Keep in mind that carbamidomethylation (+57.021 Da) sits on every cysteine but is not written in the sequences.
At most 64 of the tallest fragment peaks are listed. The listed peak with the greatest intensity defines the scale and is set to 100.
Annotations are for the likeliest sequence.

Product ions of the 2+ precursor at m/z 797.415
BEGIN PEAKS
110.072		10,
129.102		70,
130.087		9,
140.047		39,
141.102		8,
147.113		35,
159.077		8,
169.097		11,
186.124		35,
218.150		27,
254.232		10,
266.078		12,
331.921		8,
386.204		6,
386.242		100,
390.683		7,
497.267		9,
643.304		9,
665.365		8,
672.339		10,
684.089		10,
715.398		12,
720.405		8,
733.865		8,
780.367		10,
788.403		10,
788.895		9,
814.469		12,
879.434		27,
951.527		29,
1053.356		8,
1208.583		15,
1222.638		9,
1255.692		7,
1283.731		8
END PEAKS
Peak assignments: 147.11 y1, 218.15 y2, 386.24 y4, 715.40 y7, 814.47 y8, 951.53 y9, 1222.64 y12, 643.30 b7, 780.37 b8, 390.68 b8^2, 879.43 b9, 1208.58 b12, 129.10 y1-H2O, 130.09 y1-NH3, 497.27 y5-H2O, 159.08 a2, 788.40 prec-H2O^2, 788.90 prec-NH3^2, 141.10 int. PA-CO, 169.10 int. PA, 186.12 int. GK, 110.07 immonium H
Candidate peptides: {"DAGKGDVHVTVEPAAK": "strong"}
Mods: none
Formula: C68H112N20O24
Cleavages seen: 7 of 15
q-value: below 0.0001
Protein: Calponin-homology (CH) domain-containing protein (NEMVEDRAFT_v1g239614, A7RNL3)
Taxon: Nematostella vectensis

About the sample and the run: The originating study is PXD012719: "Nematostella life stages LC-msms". Sample: Nematostella vectensis. Digestion protease: trypsin. The instrument was Q Exactive, and the fragmentation method was HCD.